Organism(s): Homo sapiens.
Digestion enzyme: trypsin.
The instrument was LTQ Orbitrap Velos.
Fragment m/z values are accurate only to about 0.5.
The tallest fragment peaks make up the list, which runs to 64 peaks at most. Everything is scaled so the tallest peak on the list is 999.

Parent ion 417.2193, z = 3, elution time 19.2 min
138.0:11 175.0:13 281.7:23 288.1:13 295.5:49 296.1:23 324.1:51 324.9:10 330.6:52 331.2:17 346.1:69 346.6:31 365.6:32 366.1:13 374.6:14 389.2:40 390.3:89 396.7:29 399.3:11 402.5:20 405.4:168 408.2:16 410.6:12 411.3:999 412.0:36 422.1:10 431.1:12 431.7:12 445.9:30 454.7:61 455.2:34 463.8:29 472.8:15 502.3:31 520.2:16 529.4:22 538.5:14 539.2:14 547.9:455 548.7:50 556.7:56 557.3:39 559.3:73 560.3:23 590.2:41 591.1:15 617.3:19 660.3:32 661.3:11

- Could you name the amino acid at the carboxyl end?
  Arginine, i.e. R.

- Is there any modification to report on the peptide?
  None.

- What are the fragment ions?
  [(411.3, "precursor-H2O(3+)"), (547.9, "y9-H2O(2+)"), (390.3, "y7-H2O(2+)"), (559.3, "y5"), (346.1, "b5(2+)"), (556.7, "y9(2+)"), (330.6, "y6(2+)"), (324.1, "b2"), (295.5, "b4(2+)"), (590.2, "b4"), (389.2, "y3"), (660.3, "y6"), (502.3, "y4"), (463.8, "y8(2+)"), (560.3, "y5+i"), (591.1, "b4+i"), (661.3, "y6+i")]

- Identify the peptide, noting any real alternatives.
  HWEHTGLTLR
How sure: secure
Also possible: nothing close

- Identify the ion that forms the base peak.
  The ion observed at m/z 411.3 is precursor-H2O(3+). It represents the whole peptide after loss of water.

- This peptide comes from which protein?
  Apolipoprotein B-100 (APOB, P04114), residues 4089 to 4098.

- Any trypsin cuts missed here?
  Missed sites: 0.

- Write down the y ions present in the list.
  y3, y4, y5, y6, y8 and y9.